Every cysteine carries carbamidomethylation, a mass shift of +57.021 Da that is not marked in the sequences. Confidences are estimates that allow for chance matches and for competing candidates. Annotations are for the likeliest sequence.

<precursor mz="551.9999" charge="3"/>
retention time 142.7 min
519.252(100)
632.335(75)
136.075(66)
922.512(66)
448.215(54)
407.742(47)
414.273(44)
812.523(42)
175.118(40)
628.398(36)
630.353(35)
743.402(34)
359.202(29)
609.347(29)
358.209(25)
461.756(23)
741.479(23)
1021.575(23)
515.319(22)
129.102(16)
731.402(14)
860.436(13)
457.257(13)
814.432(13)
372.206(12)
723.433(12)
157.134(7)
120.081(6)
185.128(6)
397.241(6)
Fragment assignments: 414.273 [y4]; 515.319 [y5 +T]; 628.398 [y6 +L]; 741.479 [y7 +L]; 812.523 [y8 +A]; 743.402 [b6]; 372.206 [b6++]; 457.257 [b8++ +VA]; 129.102 [y1-H2O]; 397.241 [y4-NH3]
Proposed sequence: KRSEELVALLTPVAK (90%)
Theoretical neutral mass: 1652.9825 Da; Precursor error: -2.8 ppm; Matched intensity: 26%; Bond coverage: 6 of 14; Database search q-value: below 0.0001; Protein match: 3-methylmercaptopropionyl-CoA dehydrogenase (PP_0370, Q88QW4); Protein positions: 385-399
Likely interfering peptide: AVRPGQIAEVLAASDR (3+), giving 175.118 [y1]; 448.215 [y4]; 519.252 [y5]; 609.347 [b6]; 632.335 [y6]; 731.402 [y7]; 922.512 [b9]; 1021.575 [b10]

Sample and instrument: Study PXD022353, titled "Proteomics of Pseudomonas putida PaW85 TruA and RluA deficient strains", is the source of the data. The sample originates from Pseudomonas putida KT2440. The sample: strain: PaW85 (KT2440 isogenic); material: whole cells; genotype: truA deletion; medium: M9 glucose + casamino acids; time: mid-log phase. Protease: trypsin. Acquired on LTQ Orbitrap XL.